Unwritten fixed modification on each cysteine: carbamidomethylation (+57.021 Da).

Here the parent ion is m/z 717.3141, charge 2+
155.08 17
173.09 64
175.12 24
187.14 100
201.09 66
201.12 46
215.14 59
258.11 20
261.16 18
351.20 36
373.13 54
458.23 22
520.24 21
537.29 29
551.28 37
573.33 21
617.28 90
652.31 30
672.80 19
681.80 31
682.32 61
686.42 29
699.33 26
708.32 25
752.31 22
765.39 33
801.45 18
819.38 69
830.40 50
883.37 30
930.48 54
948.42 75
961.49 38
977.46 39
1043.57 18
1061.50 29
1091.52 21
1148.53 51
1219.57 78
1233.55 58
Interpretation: AEGDIEHMAEGFK - fairly high
Mods: none; Molecular formula: C61H92N16O22S; Monoisotopic mass: 1432.6293 Da; Explained intensity: 47%; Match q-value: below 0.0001
Fragment ions:
155.08 17 ?
173.09 64 a2
175.12 24 ?
187.14 100 ?
201.09 66 b2
201.12 46 ?
215.14 59 ?
258.11 20 b3
261.16 18 ?
351.20 36 y3
373.13 54 b4
458.23 22 ?
520.24 21 ?
537.29 29 ?
551.28 37 y5
573.33 21 ?
617.28 90 y11 2+
652.31 30 ?
672.80 19 y12-H2O 2+
681.80 31 y12 2+
682.32 61 y6
686.42 29 ?
699.33 26 ?
708.32 25 ?
752.31 22 b7
765.39 33 ?
801.45 18 ?
819.38 69 y7
830.40 50 ?
883.37 30 b8
930.48 54 ?
948.42 75 y8
961.49 38 ?
977.46 39 ?
1043.57 18 ?
1061.50 29 y9
1091.52 21 ?
1148.53 51 ?
1219.57 78 ?
1233.55 58 y11
Likely co-fragmented peptide: TLAGNFNPVSEER (2+), giving y1 175.12, b2 215.14, y4 520.24, y7 830.40, y10 1148.53, y11 1219.57

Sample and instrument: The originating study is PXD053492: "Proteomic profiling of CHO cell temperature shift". Material from Cricetulus griseus was analysed. The sample: strain: CHO-K1 (monoclonal antibody producing); material: cells; medium: SFM-II; treatment: temperature shift to 31 °C. The protease here was trypsin. The instrument was Orbitrap Eclipse, and the fragmentation method was HCD.